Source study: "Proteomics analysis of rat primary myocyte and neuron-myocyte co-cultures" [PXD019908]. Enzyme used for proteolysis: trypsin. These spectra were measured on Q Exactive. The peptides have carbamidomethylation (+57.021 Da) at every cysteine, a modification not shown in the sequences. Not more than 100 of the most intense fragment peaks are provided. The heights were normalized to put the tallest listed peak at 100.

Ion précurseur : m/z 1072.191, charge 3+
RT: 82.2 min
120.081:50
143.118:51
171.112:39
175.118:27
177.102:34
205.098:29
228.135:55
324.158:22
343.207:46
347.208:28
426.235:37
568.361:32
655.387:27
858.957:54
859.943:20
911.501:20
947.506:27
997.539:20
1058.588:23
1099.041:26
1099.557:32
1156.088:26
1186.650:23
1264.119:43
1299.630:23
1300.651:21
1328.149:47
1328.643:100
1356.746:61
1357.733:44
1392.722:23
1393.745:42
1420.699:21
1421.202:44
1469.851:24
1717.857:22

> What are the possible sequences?
GIGFGQGAGCLSTDTGEHLGLQFQQSPKPAR
Confidence: 0.99

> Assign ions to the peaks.
- y25^2 iso1, 1328.643
- y12, 1356.746
- b3, 228.135
- a2, 143.118
- imm. F, 120.081
- y25^2, 1328.149
- y3, 343.207
- y27^2 iso1, 1421.202
- y23^2, 1264.119
- b2, 171.112
- internal GF-CO, 177.102
- y5, 568.361
- internal GF, 205.098
- y1, 175.118
- y17^2, 947.506
- y6, 655.387
- y20^2, 1099.041
- y13, 1469.851
- y10, 1186.650
- y9, 1058.588
- y24^2, 1299.630
- y27^2, 1420.699
- y8, 911.501
- y15-NH3^2, 859.943

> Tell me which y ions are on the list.
y1, y3, y5, y6, y8, y9, y10, y12, y13, y17, y20, y23, y24, y25 and y27.

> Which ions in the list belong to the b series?
b2 and b3.

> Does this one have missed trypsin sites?
No, none.

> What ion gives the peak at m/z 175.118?
Peak at m/z 175.118, assigned y1: the last residue (R), charge 1+.